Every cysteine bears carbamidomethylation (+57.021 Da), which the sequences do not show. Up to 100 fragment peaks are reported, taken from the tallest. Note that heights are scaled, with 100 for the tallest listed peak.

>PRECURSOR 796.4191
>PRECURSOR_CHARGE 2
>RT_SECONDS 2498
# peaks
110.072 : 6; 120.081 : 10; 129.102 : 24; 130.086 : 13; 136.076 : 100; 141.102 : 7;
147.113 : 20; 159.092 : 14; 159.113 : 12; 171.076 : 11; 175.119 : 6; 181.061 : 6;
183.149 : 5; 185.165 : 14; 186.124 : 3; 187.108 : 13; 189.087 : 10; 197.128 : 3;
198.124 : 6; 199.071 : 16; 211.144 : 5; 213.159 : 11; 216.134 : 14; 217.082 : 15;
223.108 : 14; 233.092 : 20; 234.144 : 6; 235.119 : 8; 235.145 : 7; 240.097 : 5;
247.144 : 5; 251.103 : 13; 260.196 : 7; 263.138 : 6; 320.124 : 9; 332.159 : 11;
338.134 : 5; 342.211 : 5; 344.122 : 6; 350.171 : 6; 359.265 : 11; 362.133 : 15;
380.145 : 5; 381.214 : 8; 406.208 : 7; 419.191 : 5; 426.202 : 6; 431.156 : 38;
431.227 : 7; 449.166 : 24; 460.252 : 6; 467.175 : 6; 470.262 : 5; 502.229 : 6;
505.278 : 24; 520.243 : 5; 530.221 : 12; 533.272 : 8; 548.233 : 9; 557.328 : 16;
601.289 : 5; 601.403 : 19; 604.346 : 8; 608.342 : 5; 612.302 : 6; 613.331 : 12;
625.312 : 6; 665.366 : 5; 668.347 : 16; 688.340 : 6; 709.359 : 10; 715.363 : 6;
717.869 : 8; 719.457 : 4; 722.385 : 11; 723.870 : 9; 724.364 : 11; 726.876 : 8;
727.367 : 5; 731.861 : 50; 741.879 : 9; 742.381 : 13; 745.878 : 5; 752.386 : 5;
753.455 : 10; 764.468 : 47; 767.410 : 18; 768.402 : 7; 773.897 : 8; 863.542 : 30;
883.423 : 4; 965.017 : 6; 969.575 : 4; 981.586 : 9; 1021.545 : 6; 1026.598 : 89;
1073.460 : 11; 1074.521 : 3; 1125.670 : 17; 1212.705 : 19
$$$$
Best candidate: ESYSVYVYK[Glutaryl]VLK 90%
Formula: C76H114N14O23; Calculated mass: 1590.8181 Da; Error: +3.5 ppm; Bonds covered: 9 of 11
Assigned peaks: y1-H2O 129.102; y1-NH3 130.086; imm. Y 136.076; y1 147.113; a2 189.087; b2-H2O 199.071; b2 217.082; y2 260.196; int. SYS-H2O 320.124; int. YSV-H2O 332.159; int. SYS 338.134; int. YSV 350.171; y3 359.265; b3-H2O 362.133; b3 380.145; int. YVY 426.202; b4-H2O 449.166; b4 467.175; y7-NH3²⁺ 505.278; b5-H2O 548.233; y4 601.403; y5 764.468; y7 1026.598; y8 1125.670; y9 1212.705

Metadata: Sample from Homo sapiens. Paclitaxel-arrested 293T cells lysed, anti-FLAG immunoprecipitation, SDS-PAGE, in-gel tryptic digestion; nano-LC C18 120 min gradient, Q Exactive HF-X DDA, ion trap CID MS/MS; Sequest HT/Proteome Discoverer and SAINT scoring. Sample conditions: strain: HEK293T; material: cells; treatment: paclitaxel (mitotic arrest); time: mitosis; medium: DMEM with 10% fetal bovine serum; extract: anti-FLAG immunoprecipitation, in-gel digest. Cleavage enzyme: trypsin. Which fragmentation method? HCD.